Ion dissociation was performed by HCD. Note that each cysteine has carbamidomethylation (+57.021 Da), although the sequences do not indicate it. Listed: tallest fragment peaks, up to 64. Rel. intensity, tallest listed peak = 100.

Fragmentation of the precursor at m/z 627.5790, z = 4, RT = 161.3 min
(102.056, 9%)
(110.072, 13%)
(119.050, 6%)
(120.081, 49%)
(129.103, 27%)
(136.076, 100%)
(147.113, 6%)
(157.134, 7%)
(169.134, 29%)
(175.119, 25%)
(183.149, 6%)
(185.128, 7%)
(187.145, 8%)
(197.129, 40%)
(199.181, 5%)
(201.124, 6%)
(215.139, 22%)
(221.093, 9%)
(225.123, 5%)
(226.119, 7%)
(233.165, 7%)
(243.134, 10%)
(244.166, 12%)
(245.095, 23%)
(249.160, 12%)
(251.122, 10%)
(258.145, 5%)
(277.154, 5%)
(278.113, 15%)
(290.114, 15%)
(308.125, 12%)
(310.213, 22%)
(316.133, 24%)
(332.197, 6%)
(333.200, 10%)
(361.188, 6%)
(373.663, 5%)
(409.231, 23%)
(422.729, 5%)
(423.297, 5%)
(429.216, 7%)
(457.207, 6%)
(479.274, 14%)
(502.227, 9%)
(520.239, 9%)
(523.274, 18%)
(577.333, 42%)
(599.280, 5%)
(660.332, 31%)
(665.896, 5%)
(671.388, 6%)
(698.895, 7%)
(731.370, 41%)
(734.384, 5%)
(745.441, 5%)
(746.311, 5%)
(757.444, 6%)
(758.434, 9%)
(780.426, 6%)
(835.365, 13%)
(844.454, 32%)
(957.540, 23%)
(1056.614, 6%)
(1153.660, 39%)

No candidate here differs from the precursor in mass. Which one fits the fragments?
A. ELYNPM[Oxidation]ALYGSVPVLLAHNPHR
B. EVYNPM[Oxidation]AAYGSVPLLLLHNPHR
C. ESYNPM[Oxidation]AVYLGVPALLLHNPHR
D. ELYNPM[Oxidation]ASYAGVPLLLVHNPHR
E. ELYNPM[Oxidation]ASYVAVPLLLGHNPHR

A; ELYNPM[Oxidation]ALYGSVPVLLAHNPHR.

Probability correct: 99%
Peaks accounted for:
m/z 136.076: Y immonium
m/z 577.333: y10++
m/z 731.370: y6
m/z 197.129: int(VP)
m/z 1153.660: y10
m/z 844.454: y7
m/z 660.332: y5
m/z 169.134: int(VP-CO)
m/z 175.119: y1
m/z 316.133: int(PM[Oxidation]A)
m/z 245.095: int(PM[Oxidation])
m/z 409.231: y3
m/z 957.540: y8
m/z 310.213: int(PVL)
m/z 215.139: a2
m/z 523.274: y4
m/z 278.113: int(YN)
m/z 290.114: int(YGS-H2O)
m/z 479.274: y8++
m/z 110.072: H immonium
m/z 835.365: b7
m/z 308.125: int(YGS)
m/z 249.160: int(LY-CO)
m/z 243.134: b2
m/z 221.093: int(YG)
m/z 102.056: a1
m/z 502.227: b4-H2O
m/z 520.239: b4
m/z 185.128: int(AL)
m/z 429.216: int(PM[Oxidation]AL)
m/z 698.895: y13++
m/z 157.134: int(AL-CO)
m/z 1056.614: y9
m/z 780.426: y14++
m/z 422.729: y7++
m/z 225.123: b2-H2O
m/z 423.297: int(PVLL)
m/z 277.154: int(LY)
m/z 599.280: b5-H2O